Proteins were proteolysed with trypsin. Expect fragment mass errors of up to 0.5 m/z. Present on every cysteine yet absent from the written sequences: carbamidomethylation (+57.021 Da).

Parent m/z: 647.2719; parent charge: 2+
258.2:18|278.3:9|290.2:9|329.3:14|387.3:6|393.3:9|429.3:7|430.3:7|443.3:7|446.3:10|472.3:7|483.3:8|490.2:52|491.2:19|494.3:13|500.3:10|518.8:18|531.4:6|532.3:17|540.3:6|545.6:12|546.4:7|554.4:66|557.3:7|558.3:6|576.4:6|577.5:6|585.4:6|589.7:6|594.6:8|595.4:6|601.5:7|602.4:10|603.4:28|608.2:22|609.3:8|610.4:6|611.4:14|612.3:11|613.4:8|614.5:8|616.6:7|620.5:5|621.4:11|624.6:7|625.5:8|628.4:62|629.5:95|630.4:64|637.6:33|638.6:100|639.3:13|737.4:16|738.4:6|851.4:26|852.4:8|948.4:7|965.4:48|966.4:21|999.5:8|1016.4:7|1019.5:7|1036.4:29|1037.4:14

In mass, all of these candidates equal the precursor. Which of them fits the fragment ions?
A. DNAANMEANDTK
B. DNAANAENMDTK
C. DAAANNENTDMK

It's C: DAAANNENTDMK. Count the b and y ions that match: 2 for A, 6 for B and 17 for C.

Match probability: 99%
Peak labels: 258.2 (b3), 278.3 (y2), 329.3 (b4), 393.3 (y3), 443.3 (b5), 483.3 (y8^2), 494.3 (y4), 518.8 (y9^2), 540.3 (b6-NH3), 554.4 (y10^2), 557.3 (b6), 608.2 (y5), 609.3 (y5 M+1), 638.6 (p-H2O^2), 737.4 (y6), 738.4 (y6 M+1), 851.4 (y7), 852.4 (y7 M+1), 948.4 (y8-NH3), 965.4 (y8), 966.4 (y8 M+1), 1016.4 (b10), 1019.5 (y9-NH3), 1036.4 (y9), 1037.4 (y9 M+1)